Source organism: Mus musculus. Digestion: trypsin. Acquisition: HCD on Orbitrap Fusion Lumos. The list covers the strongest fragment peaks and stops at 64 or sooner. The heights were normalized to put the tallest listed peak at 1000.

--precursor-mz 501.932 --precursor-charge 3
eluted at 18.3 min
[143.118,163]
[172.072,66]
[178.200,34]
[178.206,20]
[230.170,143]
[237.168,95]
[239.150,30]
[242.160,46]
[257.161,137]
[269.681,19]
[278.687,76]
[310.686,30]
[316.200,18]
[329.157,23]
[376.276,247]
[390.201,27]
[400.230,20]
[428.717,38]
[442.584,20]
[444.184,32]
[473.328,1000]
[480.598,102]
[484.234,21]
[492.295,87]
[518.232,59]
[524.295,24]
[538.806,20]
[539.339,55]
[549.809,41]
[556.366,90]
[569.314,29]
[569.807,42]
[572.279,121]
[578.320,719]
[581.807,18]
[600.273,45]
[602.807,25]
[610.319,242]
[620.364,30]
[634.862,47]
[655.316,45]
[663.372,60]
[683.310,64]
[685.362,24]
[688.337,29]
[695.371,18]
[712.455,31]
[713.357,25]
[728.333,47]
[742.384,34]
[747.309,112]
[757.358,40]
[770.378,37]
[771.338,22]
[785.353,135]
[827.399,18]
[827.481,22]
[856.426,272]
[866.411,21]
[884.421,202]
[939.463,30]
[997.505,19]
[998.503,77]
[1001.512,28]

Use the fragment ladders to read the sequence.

The precursor sits at m/z 501.932 with charge 3+, so the neutral mass is 1502.774 Da.

y series, C-terminal residue first, counted from water plus a proton (19.018):
y1 376.276: +357.258 = K(+229.16)
y2 473.328: +97.052 = P
y3 620.364: +147.036 = M(+15.99)
From the last y ion up to MH+: 883.42 = a gap, left open

b ladder, read from the N-terminal end, beginning with a proton (1.007):
b(n) 172.072: +171.065 = a mass that would fit G + N
b(n) 728.333: +556.261 = a gap, left open
b(n) 785.353: +57.020 = G
b(n) 884.421: +99.068 = V
From the last b ion up to MH+ less water: 601.35 = a gap, left open

Reading, N- to C-terminus: (171.065 Da)(556.261 Da)GVM(ox)PK(tmt) (unresolved stretches are given as masses).

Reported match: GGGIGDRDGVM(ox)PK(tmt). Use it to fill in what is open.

171.065 Da is GGG, whose residues add up to 171.064.
556.261 Da is IGDRD, whose residues add up to 556.261.
The whole peptide comes to 1502.771 Da, against 1502.774 measured.

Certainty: very high
Fragment ions: 172.072 (b3), 230.170 (cleaved tag), 237.168 (y2++), 278.687 (y3-CH4SO++), 310.686 (y3++), 329.157 (internal GDR), 376.276 (y1), 444.184 (internal GDRD), 473.328 (y2), 480.598 (prec-CH4SO+++), 492.295 (y7-CH4SO++), 524.295 (y7++), 549.809 (y8-CH4SO++), 556.366 (y3-CH4SO), 578.320 (y9-CH4SO++), 581.807 (y8++), 610.319 (y9++), 620.364 (y3), 663.372 (y11-CH4SO++), 695.371 (y11++), 712.455 (y5-CH4SO), 728.333 (b8), 757.358 (a9), 785.353 (b9), 827.481 (y6-CH4SO), 856.426 (a10), 866.411 (b10-H2O), 884.421 (b10)